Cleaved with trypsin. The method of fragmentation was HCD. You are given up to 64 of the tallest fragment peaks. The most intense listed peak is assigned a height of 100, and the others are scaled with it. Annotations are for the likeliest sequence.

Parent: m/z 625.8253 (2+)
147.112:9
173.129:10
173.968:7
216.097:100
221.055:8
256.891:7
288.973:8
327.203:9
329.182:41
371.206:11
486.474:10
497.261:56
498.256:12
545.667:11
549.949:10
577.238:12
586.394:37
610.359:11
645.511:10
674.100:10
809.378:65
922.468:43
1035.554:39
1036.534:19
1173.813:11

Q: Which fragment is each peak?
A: 147.112 -> y1 +K; 371.206 -> y3 +HS; 809.378 -> y7; 922.468 -> y8 +I; 1035.554 -> y9 +L; 216.097 -> b2 +SQ; 329.182 -> b3 +L

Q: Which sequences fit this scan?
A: SQLITSYSHSK
Assignment confidence: almost certain

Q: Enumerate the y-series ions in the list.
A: y1, y3, y7, y8 and y9.

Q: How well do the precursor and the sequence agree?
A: Theoretical m/z = 625.8224, thus error = +4.6 ppm.

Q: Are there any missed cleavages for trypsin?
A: Missed cleavages: none.